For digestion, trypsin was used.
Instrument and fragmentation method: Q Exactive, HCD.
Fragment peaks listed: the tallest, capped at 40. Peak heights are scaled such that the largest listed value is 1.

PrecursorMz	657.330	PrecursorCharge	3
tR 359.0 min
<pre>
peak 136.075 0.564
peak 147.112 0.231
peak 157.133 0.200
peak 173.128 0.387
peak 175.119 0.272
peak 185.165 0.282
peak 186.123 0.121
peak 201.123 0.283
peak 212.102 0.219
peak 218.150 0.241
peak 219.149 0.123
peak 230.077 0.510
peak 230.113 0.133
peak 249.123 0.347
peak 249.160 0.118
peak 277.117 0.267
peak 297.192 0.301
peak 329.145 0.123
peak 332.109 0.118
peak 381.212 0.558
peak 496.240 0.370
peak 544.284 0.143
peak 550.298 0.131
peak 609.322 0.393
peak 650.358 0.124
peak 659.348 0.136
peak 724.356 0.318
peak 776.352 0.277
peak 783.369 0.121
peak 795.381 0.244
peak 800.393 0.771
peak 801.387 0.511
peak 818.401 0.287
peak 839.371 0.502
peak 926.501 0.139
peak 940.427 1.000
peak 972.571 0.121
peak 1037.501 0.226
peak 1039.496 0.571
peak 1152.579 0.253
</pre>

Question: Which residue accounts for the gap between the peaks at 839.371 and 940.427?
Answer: Spacing 101.056 -> threonine (T), residue mass 101.048.

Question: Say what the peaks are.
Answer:
y1 +K 147.112
y2 +A 218.150
y3 +Y 381.212
y4 +D 496.240
y5 +I 609.322
y6 +D 724.356
y7 +D 839.371
y8 +T 940.427
y9 +V 1039.496
y10 +L 1152.579
b3 +AGT 230.113
b8 818.401
y2-NH3 201.123
b3-H2O 212.102
b8-H2O 800.393
b8-NH3 801.387
internal-DN 230.077
internal-DNV 329.145
internal-TDD 332.109
Y immonium 136.075

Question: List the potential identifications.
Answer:
  AGTIFDNVLVTDDIDYAK - secure

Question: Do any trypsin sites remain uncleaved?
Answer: No missed sites.

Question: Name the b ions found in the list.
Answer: b3 and b8.